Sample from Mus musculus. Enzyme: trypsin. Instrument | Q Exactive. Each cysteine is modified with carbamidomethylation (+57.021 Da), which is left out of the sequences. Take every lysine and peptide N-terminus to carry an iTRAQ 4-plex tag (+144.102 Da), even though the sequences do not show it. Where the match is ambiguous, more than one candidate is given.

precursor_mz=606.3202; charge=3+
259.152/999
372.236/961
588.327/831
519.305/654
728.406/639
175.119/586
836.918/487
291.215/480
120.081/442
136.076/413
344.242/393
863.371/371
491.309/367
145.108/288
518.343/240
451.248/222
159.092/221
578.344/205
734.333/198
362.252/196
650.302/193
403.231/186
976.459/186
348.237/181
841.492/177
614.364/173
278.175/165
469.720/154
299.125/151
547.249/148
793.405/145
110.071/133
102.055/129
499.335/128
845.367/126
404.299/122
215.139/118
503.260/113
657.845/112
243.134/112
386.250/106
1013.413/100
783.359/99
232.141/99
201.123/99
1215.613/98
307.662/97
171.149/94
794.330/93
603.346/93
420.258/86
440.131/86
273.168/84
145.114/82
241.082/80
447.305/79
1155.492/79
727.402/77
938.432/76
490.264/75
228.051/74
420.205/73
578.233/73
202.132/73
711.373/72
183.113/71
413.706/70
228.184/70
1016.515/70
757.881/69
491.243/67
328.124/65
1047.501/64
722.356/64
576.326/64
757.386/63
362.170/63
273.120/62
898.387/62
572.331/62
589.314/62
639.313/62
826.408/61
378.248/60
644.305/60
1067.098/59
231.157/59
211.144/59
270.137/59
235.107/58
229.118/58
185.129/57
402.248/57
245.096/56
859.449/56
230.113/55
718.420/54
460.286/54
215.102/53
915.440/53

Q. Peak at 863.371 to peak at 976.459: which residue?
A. It works out to 113.088, which fits leucine or isoleucine (L/I) (residue mass 113.084).

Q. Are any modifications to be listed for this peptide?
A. No, there is none to report.

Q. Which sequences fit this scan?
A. {"QLIDNILEESDIDR": "near certain"}

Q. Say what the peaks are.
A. y1 +R (175.119), y3 +ID (403.231), y6 +ESD (734.333), y7 +E (863.371), y8 +L (976.459), b1 +Q (273.168), b2 +L (386.250), b3 +I (499.335), b4 +D (614.364), b5 +N (728.406), b6 +I (841.492), y2-NH3 (273.120), y7-H2O (845.367), b5-NH3 (711.373), imm. E (102.055), whole tag (145.108)

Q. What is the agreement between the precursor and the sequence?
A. The deviation from the calculated m/z of 606.3185 is +2.8 ppm.

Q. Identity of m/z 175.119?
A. The ion y1 gives the peak at m/z 175.119; it corresponds to the last residue (R), charge 1+.

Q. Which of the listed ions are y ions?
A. y1, y3, y6, y7 and y8.

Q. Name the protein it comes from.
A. Calcium and integrin-binding protein 1 (Cib1, Q9Z0F4), residues 151 to 164.